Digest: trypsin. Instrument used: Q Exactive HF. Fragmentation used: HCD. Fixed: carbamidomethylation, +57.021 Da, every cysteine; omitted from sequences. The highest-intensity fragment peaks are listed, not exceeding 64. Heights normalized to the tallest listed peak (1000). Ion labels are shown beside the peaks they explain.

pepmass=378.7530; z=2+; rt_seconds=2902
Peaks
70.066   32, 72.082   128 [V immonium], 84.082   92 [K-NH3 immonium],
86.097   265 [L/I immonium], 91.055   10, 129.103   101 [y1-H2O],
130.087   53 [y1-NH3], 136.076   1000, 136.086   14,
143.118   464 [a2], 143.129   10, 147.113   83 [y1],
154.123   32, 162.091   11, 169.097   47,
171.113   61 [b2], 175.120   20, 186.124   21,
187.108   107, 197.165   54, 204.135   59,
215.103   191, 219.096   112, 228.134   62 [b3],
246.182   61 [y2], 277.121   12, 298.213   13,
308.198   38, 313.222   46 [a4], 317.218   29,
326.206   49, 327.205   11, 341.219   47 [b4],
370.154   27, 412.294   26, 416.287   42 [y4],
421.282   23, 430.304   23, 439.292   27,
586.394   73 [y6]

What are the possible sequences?
GLGLGLVK
Confidence in the match: 98%
Next best: nothing close

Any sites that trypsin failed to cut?
The peptide contains none.

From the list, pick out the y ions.
y1, y2, y4 and y6.

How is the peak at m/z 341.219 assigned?
The peak at m/z 341.219 is the ion b4, which here means the first 4 residues (GLGL), charge 1+.